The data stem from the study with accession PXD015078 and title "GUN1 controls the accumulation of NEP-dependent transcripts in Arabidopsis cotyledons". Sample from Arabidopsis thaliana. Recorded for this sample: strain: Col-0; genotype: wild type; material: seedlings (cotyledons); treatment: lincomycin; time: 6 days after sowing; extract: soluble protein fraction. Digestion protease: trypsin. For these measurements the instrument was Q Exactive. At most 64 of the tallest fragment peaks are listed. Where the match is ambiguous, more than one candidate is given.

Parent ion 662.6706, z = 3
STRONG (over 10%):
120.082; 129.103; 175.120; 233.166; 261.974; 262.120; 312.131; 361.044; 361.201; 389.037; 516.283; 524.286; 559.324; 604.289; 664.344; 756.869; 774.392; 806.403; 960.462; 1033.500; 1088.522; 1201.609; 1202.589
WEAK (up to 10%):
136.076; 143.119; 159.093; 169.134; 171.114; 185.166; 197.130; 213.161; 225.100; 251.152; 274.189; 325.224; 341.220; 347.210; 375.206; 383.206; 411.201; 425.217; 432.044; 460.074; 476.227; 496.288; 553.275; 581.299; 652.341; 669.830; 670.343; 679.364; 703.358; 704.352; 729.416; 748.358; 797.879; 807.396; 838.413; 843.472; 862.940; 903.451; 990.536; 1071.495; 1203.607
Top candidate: GGFIVSSHLQGEAVQDWR
Probability correct: 0.99
Modified residues: none
Molecular formula: C88H132N26O27
Calculated monoisotopic mass: 1984.9755 Da
Error: +7.3 ppm
Measured neutral mass: 1984.990 Da
Labelled peaks: 175.120 = y1; 361.201 = y2; 476.227 = y3; 604.289 = y4; 703.358 = y5; 774.392 = y6; 960.462 = y8; 1088.522 = y9; 1201.609 = y10; 669.830 = y11(2+); 756.869 = y13(2+); 806.403 = y14(2+); 862.940 = y15(2+); 262.120 = b3; 375.206 = b4; 1071.495 = y9-NH3; 704.352 = y12-H2O(2+); 748.358 = y13-NH3(2+); 347.210 = a4; 143.119 = internal AV-CO; 171.114 = internal AV; 185.166 = internal IV-CO; 213.161 = internal IV; 225.100 = internal SH; 251.152 = internal HL; 312.131 = internal SSH; 411.201 = internal VSSH; 425.217 = internal SSHL; 120.082 = imm. F; 159.093 = imm. W